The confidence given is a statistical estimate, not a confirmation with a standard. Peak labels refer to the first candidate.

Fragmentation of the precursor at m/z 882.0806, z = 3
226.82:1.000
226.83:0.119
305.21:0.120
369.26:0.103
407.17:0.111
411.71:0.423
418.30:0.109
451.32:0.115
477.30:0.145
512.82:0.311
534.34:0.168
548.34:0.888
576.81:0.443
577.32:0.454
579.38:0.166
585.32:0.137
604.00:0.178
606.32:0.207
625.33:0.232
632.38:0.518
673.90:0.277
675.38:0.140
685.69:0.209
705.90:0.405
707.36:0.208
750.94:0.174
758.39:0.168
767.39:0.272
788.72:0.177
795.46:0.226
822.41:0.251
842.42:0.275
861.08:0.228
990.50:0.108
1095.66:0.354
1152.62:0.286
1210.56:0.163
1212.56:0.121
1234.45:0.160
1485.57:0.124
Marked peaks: 548.34 is b5++; 632.38 is b7++; 705.90 is b8++; 1095.66 is b5; 512.82 is b4++; 1234.45 is y13; 477.30 is b3++; 1485.57 is y16-CH4SO; 305.21 is intact tag; 407.17 is int PGHD; 369.26 is b1++
Assignment: (+304.21)-K(+304.21)ESAAPAM(+15.99)PGHDGMGGMGGMM - 90%
Modifications: a TMTpro tag on the N-terminus, a TMTpro tag on K1 and oxidation on M8 | Formula: C96[13C]14H180N26[15N]4O34S5 | Calculated mass: 2643.2233 Da | Error: -1.3 ppm | Bond coverage: 6 of 20 | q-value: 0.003 | Source protein: Chaperonin GroEL (groEL, Q6MRI1) | Location: 526-546

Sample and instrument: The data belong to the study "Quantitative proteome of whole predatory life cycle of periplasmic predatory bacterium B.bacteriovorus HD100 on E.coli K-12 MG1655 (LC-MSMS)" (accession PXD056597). The sample is from Bdellovibrio bacteriovorus HD100. Conditions of this sample: strain: HD100 and K-12 MG1655; material: cell pellet; genotype: wild type; medium: Ca/HEPES buffer. Proteolysis: trypsin. MS used: Orbitrap Fusion Lumos.